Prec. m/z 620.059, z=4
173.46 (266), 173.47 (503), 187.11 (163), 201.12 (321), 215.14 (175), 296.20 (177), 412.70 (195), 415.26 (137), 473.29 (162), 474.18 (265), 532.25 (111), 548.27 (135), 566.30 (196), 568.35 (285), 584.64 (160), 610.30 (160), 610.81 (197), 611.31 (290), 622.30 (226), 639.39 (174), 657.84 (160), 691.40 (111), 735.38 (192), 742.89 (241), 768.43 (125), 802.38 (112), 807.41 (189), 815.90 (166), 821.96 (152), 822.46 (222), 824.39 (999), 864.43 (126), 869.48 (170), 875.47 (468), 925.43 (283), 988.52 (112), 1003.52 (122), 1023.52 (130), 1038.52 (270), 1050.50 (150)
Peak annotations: {"473.29": "y4", "691.40": "y6", "875.47": "y8", "1003.52": "y9", "657.84": "y12^2", "742.89": "y14^2", "807.41": "y15^2", "622.30": "b5", "735.38": "b6", "864.43": "b7", "1050.50": "b9", "1038.52": "b19^2"}
Proposed peptide: VHQQELEEGISSHQPSFAALNR
Match probability: 90%
Other possibilities: none
Modifications: none
Bond coverage: 11 of 21
Residues whose order the peaks leave open: V1-E5, S11-H13, P15-S16, F17-A18, L20-R22

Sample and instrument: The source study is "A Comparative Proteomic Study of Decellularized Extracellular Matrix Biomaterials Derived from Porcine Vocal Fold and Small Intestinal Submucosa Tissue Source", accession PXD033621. This one is from Sus scrofa. Conditions of this sample: material: vocal fold; treatment: decellularized. Proteins were cut into peptides with trypsin. The instrument used was Orbitrap Fusion.